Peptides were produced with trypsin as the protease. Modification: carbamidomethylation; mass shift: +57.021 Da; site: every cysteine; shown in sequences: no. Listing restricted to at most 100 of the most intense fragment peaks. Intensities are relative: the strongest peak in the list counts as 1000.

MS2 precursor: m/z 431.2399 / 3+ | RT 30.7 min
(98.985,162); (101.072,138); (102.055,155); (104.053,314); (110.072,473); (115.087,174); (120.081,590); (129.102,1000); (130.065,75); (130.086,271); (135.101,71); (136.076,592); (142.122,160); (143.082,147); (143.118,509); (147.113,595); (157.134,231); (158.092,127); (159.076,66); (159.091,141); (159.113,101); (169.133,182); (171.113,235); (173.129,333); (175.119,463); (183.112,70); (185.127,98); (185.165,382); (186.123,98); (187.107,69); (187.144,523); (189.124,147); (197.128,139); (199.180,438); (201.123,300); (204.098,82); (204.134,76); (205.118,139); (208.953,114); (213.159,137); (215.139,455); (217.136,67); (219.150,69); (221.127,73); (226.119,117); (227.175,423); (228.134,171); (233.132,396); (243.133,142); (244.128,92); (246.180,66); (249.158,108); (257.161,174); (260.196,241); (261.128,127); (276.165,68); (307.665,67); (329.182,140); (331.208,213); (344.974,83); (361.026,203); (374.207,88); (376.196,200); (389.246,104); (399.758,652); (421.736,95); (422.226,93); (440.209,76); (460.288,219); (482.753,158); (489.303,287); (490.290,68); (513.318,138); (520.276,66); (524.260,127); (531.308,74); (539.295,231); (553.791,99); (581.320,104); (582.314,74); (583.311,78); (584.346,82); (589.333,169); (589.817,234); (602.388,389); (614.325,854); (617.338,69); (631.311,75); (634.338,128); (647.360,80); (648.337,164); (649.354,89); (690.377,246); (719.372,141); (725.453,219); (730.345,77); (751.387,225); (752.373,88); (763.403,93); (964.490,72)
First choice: ITLNVHPADGVR
Confidence: very likely
PTMs: none | Chemical formula: C56H94N18O17 | Monoisotopic mass: 1290.7044 Da | Precursor mass error: -5.1 ppm | Bonds covered: 7 of 11 | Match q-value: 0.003 | Observed mass: 1290.698 Da
Identified fragments: {"110.072": "Imm-H", "158.092": "y1-17", "175.119": "y1", "187.144": "a2", "197.128": "b2-18", "215.139": "b2", "257.161": "y2-17", "307.665": "y6^2+", "329.182": "int(TLN)", "331.208": "y3", "376.196": "y7^2+", "482.753": "y9^2+", "539.295": "y10^2+", "589.817": "y11^2+", "614.325": "y6", "751.387": "y7", "964.490": "y9"}